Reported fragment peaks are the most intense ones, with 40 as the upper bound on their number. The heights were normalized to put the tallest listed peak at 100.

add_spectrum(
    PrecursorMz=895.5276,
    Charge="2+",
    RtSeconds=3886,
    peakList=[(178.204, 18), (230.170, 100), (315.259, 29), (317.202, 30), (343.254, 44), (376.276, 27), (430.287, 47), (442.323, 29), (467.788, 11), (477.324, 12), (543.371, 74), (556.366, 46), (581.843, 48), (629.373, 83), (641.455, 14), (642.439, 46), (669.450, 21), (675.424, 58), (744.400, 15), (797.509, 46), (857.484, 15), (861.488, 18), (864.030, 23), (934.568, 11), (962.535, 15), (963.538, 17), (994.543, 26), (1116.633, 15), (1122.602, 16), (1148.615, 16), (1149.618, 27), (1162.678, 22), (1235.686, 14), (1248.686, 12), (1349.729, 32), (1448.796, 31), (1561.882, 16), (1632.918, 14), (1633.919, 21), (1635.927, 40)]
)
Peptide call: (tmt)-SLLVWTGEPTTK(tmt) (confident)
Modified residues: a TMT 6/10/11-plex tag on the N-terminus and a TMT 6/10/11-plex tag on K12
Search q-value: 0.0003
Protein: ADP-ribosyl cyclase/cyclic ADP-ribose hydrolase 1 (Cd38, P56528)
Location: 49-60
Organism: Mus musculus
Order not fixed by the main ion series: G7-E8, P9-T10
Labelled peaks: 230.17 = tag ion | 317.20 = b1+ | 376.28 = y1+ | 430.29 = b2+ | 477.32 = y2+ | 543.37 = b3+ | 642.44 = b4+ | 675.42 = y4+ | 861.49 = y6+ | 962.54 = y7+ | 963.54 = y7+ isotope | 1148.62 = y8+

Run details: organism=Mus musculus. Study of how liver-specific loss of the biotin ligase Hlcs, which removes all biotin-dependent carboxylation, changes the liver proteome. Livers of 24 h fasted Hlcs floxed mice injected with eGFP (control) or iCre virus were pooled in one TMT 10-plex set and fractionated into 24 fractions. Sample details: run type: fraction series; material: liver; genotype: Hlcs floxed; time: 24 h fasted; tmt mix: eGFP-injected control and iCre-injected Hlcs liver knockout; fraction: 12. The peptides come from proteins digested with trypsin. Spectra from Orbitrap Fusion Lumos, fragmentation method HCD.